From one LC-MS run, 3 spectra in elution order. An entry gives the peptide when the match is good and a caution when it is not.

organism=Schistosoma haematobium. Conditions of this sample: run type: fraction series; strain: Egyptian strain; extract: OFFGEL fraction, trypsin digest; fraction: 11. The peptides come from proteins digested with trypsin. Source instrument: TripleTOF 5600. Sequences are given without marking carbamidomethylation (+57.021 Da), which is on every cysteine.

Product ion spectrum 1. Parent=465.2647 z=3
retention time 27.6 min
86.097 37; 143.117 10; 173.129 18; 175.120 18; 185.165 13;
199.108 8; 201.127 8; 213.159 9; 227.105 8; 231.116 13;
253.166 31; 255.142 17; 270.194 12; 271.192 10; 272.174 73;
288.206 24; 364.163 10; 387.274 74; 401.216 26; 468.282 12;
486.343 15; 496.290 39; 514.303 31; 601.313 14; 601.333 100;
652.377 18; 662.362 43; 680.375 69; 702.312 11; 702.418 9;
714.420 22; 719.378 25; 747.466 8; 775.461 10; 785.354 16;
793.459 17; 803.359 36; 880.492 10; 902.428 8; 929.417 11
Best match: not identified

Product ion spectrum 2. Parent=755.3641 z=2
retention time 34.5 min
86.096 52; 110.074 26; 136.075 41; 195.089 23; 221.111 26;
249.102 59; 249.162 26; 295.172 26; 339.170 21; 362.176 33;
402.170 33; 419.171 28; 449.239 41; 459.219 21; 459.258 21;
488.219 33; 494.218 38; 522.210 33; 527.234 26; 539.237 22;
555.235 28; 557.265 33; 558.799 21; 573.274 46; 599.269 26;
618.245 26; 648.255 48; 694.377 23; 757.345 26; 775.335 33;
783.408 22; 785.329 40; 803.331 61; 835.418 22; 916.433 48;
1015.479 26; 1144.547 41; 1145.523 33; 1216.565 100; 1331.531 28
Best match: none found

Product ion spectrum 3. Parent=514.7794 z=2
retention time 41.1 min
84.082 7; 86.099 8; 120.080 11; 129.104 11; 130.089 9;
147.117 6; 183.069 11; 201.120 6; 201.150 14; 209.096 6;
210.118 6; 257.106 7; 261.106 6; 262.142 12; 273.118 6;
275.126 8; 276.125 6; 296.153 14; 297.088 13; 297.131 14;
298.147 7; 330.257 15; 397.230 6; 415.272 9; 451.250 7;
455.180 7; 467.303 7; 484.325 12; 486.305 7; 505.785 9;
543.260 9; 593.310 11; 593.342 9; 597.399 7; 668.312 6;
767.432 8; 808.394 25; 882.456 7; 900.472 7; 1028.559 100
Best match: no confident match